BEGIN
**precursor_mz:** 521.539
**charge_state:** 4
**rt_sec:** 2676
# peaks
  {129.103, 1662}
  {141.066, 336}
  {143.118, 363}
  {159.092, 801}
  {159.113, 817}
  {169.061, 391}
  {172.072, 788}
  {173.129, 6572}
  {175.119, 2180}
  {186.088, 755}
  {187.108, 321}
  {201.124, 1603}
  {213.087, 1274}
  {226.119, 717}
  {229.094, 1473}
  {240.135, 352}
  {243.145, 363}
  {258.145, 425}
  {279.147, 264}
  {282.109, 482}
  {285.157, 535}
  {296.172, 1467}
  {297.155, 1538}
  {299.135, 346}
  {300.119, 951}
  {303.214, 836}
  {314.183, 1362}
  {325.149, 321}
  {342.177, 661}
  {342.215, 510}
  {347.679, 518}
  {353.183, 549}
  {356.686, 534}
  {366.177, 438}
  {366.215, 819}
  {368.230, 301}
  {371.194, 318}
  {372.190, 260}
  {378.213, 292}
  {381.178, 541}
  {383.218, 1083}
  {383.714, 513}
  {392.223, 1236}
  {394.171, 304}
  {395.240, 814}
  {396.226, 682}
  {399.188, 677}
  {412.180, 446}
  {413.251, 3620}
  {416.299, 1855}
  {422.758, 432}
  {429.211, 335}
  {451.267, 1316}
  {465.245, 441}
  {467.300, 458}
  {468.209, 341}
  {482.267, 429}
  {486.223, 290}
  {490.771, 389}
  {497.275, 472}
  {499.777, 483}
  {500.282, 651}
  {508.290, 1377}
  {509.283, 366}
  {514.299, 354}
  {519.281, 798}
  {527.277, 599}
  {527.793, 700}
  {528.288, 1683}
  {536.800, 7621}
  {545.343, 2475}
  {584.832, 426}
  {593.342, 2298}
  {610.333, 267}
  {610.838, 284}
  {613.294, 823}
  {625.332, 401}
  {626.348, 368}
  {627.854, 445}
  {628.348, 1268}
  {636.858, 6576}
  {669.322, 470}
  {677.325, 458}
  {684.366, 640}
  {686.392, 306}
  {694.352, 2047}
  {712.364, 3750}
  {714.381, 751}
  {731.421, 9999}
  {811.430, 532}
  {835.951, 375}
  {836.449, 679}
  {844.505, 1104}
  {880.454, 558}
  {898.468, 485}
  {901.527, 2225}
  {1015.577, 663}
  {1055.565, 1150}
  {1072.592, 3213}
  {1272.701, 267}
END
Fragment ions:
ion	m/z
immonium W	159.092
internal SV-CO	159.113
b2-NH3	169.061
internal GN	172.072
internal SL-CO	173.129
y1	175.119
b2	186.088
internal SV	187.108
internal SL	201.124
internal PD	213.087
internal GNG	229.094
internal SLG-H2O	240.135
internal NK	243.145
internal SLG	258.145
internal PDS-H2O	282.109
internal LGN	285.157
b3-H2O	296.172
b3-NH3	297.155
internal PDS	300.119
y2	303.214
b3	314.183
internal LGNG	342.177
internal NKV	342.215
b7-H2O++	347.679
b7++	356.686
y5++	366.215
internal SLGN	372.190
b4-H2O	395.240
b4-NH3	396.226
internal VPDS	399.188
b4	413.251
y3	416.299
y6++	422.758
internal IWE	429.211
y7++	451.267
internal PDSVS	486.223
b10-H2O++	497.275
y8-NH3++	499.777
y8++	508.290
y9-H2O++	527.793
y9-NH3++	528.288
y9++	536.800
y4	545.343
y10-NH3++	584.832
y10++	593.342
b6	625.332
y11-H2O++	627.854
y11-NH3++	628.348
y11++	636.858
a7	684.366
y12++	686.392
b7-H2O	694.352
b7	712.364
y5	731.421
b8	811.430
y15++	835.951
y15++ isotope	836.449
y6	844.505
b9-H2O	880.454
b9	898.468
y7	901.527
y8	1015.577
y9-NH3	1055.565
y9	1072.592
y11	1272.701
Putative IDs:
#1 ANKVPDSVSLGNGIWELKR - high, 99%
Elemental formula: C92H151N27O28; Calculated monoisotopic mass: 2082.1222 Da; Matched intensity: 84%; Protein match: Cytoplasmic tyrosine-protein kinase BMX (BMX, P51813); Location: 396-414; Species: Homo sapiens; Measured neutral mass: 2082.127 Da; Order not shown by the fragments: A1-N2, P5-D6

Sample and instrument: Sample species: Homo sapiens. Proteins were proteolysed with trypsin. The spectra were recorded with HCD fragmentation.